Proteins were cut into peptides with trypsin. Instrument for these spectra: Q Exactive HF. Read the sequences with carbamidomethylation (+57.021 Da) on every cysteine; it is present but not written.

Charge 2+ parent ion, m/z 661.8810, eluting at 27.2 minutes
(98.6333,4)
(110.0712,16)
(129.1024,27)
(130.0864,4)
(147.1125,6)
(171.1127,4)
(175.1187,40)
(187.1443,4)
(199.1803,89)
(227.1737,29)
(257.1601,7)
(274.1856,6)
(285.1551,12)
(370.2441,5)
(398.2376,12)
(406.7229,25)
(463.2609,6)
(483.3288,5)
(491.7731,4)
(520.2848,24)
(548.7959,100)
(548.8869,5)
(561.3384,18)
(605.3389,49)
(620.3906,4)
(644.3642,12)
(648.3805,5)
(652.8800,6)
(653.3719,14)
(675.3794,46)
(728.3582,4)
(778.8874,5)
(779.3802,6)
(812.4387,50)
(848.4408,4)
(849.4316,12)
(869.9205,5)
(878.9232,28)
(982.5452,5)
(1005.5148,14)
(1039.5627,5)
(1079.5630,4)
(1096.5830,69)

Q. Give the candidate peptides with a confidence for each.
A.
1) LLGGGLHNSTVVR (prob. 99%)

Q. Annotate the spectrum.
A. 175.1187 y1; 274.1856 y2; 561.3384 y5; 675.3794 y6; 812.4387 y7; 406.7229 y7^2+; 463.2609 y8^2+; 982.5452 y9; 491.7731 y9^2+; 1039.5627 y10; 520.2848 y10^2+; 1096.5830 y11; 548.7959 y11^2+; 605.3389 y12^2+; 227.1737 b2; 398.2376 b5; 648.3805 b7; 257.1601 y2-17; 1079.5630 y11-17; 199.1803 a2; 370.2441 a5; 620.3906 a7; 652.8800 precursor-18^2+; 653.3719 precursor-17^2+; 171.1127 int LG; 285.1551 int LGGG; 110.0712 imm(H)

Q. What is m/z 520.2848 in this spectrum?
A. m/z 520.2848 corresponds to y10^2+, i.e. the last 10 residues (GGLHNSTVVR), charge 2+.